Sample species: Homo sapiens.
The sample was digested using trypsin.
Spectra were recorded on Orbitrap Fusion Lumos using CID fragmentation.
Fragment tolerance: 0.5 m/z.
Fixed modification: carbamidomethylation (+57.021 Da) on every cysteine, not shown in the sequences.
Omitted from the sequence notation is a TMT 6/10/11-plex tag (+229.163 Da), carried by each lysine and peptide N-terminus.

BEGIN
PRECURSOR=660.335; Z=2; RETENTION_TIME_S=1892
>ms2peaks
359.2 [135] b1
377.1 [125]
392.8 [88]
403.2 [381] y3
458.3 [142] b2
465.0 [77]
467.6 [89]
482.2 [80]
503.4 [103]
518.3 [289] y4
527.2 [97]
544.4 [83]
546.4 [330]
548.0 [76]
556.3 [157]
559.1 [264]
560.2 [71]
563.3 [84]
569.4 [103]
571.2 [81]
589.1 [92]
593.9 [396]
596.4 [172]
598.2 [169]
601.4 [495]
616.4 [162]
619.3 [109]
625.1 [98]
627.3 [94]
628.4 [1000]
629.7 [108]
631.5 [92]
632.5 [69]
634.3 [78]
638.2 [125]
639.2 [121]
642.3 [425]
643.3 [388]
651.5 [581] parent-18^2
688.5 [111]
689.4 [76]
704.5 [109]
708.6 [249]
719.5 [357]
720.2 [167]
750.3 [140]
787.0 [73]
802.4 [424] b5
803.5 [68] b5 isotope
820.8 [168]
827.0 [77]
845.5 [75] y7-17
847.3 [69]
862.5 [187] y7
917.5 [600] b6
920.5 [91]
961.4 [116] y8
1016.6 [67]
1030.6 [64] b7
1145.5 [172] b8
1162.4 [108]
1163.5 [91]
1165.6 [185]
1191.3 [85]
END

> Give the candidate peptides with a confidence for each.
{"EVTQDDLDR": 0.99}

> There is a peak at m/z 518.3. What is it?
The peak at m/z 518.3 is y4: the last 4 residues (DLDR), charge 1+.

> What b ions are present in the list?
b1, b2, b5, b6, b7 and b8.

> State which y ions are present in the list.
y3, y4, y7 and y8.